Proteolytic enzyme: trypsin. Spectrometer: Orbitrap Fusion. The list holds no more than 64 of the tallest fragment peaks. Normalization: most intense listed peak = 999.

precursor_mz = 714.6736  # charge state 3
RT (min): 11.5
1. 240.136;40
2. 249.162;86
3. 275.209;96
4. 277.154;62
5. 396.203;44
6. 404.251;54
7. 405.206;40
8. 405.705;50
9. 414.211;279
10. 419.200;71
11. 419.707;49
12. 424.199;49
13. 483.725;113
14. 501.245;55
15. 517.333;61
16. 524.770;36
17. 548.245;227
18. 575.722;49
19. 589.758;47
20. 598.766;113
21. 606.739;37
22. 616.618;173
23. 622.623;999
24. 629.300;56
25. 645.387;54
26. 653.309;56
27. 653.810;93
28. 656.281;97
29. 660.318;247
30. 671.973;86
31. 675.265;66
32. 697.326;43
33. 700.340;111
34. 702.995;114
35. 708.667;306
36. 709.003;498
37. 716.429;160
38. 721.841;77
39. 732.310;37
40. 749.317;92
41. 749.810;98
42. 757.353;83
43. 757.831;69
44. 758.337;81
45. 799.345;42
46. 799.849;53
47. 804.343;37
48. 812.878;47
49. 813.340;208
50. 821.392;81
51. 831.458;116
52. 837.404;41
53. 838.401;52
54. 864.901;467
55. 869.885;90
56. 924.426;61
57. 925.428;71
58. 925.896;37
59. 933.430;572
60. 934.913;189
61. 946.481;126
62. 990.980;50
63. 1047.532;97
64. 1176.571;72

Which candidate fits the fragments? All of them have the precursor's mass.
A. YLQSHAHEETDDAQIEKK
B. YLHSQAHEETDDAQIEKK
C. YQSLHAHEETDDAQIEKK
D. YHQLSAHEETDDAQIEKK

The answer is B, YLHSQAHEETDDAQIEKK.

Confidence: very strong, 99%
Interpreted peaks: {"249.16": "a2", "275.21": "y2", "277.15": "b2", "396.20": "b3-H2O", "404.25": "y3", "414.21": "b3", "419.20": "b7²⁺", "483.73": "b8²⁺", "501.25": "b4", "517.33": "y4", "548.25": "b9²⁺", "589.76": "b10-H2O²⁺", "598.77": "b10²⁺", "622.62": "y16³⁺", "629.30": "b5", "645.39": "y5", "653.31": "y11²⁺", "656.28": "b11²⁺", "660.32": "y17³⁺", "700.34": "b6", "708.67": "p-H2O³⁺", "709.00": "p-NH3³⁺", "716.43": "y6", "721.84": "y12²⁺", "749.32": "b13²⁺", "757.35": "y13²⁺", "804.34": "b14-H2O²⁺", "812.88": "y14-NH3²⁺", "813.34": "b14²⁺", "821.39": "y14²⁺", "831.46": "y7", "837.40": "b7", "864.90": "y15²⁺", "869.89": "b15²⁺", "924.43": "y16-H2O²⁺", "925.90": "b16-NH3²⁺", "933.43": "y16²⁺", "946.48": "y8", "1047.53": "y9", "1176.57": "y10"}